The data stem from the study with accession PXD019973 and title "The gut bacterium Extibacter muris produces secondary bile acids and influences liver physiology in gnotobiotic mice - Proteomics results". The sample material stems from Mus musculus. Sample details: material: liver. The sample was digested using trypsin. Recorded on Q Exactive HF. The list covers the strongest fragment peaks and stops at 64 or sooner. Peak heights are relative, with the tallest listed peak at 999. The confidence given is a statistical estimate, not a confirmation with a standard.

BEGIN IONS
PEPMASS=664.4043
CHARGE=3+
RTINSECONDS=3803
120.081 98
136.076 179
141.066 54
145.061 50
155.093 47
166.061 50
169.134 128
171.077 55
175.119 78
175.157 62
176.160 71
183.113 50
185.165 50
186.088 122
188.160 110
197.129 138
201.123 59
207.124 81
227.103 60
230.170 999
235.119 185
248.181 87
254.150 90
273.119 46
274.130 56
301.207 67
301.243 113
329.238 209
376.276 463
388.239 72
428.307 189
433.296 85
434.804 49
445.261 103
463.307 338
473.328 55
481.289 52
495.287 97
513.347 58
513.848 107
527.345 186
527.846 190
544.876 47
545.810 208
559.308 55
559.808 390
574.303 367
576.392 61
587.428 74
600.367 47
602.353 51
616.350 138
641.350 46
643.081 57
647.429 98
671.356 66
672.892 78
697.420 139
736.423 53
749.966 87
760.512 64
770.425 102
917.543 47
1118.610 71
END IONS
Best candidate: (tmt)-GK(tmt)SEEEILAISK(tmt) [almost certain]
PTMs: a TMT 6/10/11-plex tag on the N-terminus, a TMT 6/10/11-plex tag on K2 and a TMT 6/10/11-plex tag on K12
Elemental formula: C80[13C]12H158N17[15N]3O27
Calculated mass: 1990.1919 Da
Protein match: Carboxylic ester hydrolase (Ces2g, E9PV38)
Stretches of unproven order: G1-E5
Marked peaks:
| m/z | ion |
|---|---|
| 376.276 | y1 |
| 463.307 | y2 |
| 576.392 | y3 |
| 647.429 | y4 |
| 760.512 | y5 |
| 495.287 | b5²⁺ |
| 1118.610 | b6 |
| 559.808 | b6²⁺ |
| 616.350 | b7²⁺ |
| 672.892 | b8²⁺ |
| 230.170 | whole tag |